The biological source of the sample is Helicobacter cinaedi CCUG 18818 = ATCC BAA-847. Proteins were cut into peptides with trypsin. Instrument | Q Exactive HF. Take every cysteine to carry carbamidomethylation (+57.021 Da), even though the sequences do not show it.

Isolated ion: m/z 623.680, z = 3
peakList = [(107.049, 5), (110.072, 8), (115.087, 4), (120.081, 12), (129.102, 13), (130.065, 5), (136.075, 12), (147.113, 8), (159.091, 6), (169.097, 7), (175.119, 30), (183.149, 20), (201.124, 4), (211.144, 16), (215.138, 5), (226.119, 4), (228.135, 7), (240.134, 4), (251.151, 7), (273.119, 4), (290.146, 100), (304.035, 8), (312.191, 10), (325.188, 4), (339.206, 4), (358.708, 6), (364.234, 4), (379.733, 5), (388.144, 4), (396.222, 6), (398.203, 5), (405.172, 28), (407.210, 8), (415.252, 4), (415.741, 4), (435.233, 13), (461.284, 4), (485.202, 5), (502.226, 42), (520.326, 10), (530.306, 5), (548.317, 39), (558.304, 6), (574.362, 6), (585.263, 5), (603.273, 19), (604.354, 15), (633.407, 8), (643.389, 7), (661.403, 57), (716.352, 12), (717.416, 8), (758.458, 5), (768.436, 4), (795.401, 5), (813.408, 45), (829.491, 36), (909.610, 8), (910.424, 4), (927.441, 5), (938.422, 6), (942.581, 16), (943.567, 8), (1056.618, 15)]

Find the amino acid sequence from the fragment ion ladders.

The neutral mass of the precursor (m/z 623.680, 3+) is 1868.018 Da.

y series from the C-terminal end, starting value H2O + H+ (19.018):
y1 175.119: +156.101 = R
y2 290.146: +115.027 = D
y3 405.172: +115.026 = perhaps D
y4 502.226: +97.054 = P
y5 603.273: +101.047 = T
y6 716.352: +113.079 = L/I
y7 813.408: +97.056 = P
y8 927.441: +114.033 = N
From the final y ion to the whole peptide (MH+): 941.58 = a gap of unknown composition

Reading the b ions from the N-terminus, with a proton (1.007) as the start:
b(n) 435.233: +434.226 = a gap of unknown composition
b(n) 548.317: +113.084 = L/I
b(n) 661.403: +113.086 = L/I
b(n) 758.458: +97.055 = P
b(n) 829.491: +71.033 = A
b(n) 942.581: +113.090 = L/I
b(n) 1056.618: +114.037 = N

So far the sequence reads (434.226 Da)LLPALNPLTP(115.026 Da)DR, with masses in place of the unread parts. Mass does not tell L from I, so L stands for either.

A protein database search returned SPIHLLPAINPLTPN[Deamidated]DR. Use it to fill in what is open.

434.226 = SPIH (calculated 434.228)
115.026 = N[Deamidated] (calculated 115.027)
The whole peptide comes to 1868.016 Da, against 1868.018 measured.

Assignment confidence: confident, 99%
Marked peaks:
110.072: immonium H
169.097: PA internal
175.119: y1
183.149: PI-CO internal
211.144: PI internal
215.138: LT internal
228.135: IN internal
251.151: IH internal
273.119: y2-NH3
290.146: y2
312.191: PLT internal
325.188: INP internal
364.234: IHL internal
379.733: b7++
388.144: y3-NH3
396.222: PAIN internal
398.203: y7-H2O++
405.172: y3
407.210: y7++
415.252: b8++
435.233: b4
461.284: PIHL internal
485.202: y4-NH3
502.226: y4
520.326: a5
530.306: b5-H2O
548.317: b5
585.263: y5-H2O
603.273: y5
633.407: a6
643.389: b6-H2O
661.403: b6
716.352: y6
758.458: b7
795.401: y7-H2O
813.408: y7
829.491: b8
910.424: y8-NH3
927.441: y8
942.581: b9
1056.618: b10